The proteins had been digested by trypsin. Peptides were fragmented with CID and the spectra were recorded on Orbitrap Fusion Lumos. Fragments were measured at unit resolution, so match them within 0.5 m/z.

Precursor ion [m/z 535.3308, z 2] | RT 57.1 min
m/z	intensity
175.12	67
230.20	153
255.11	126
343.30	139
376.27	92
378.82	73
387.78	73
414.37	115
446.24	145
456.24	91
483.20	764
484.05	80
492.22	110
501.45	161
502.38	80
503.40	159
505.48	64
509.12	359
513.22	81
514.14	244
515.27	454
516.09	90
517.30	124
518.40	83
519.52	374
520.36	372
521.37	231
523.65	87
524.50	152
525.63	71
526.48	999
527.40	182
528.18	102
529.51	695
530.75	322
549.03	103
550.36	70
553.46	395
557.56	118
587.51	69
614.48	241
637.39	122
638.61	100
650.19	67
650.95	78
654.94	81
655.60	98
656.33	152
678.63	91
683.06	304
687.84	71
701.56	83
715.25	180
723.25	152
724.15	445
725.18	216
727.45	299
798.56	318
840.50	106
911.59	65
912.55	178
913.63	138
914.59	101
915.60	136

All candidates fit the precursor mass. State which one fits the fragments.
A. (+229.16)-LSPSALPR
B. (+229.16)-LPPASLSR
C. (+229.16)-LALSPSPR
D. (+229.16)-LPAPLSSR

C
Matched b and y ion counts: 7 for A, 3 for B, 9 for C and 3 for D.

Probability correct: 0.98
Annotation:
ion	m/z
y1+	175.12
y4+	456.24
y6+	656.33
y7+	727.45
b1+	343.30
b2+	414.37
b3+	527.40
b4+	614.48
b6+	798.56
precursor-H2O++	526.48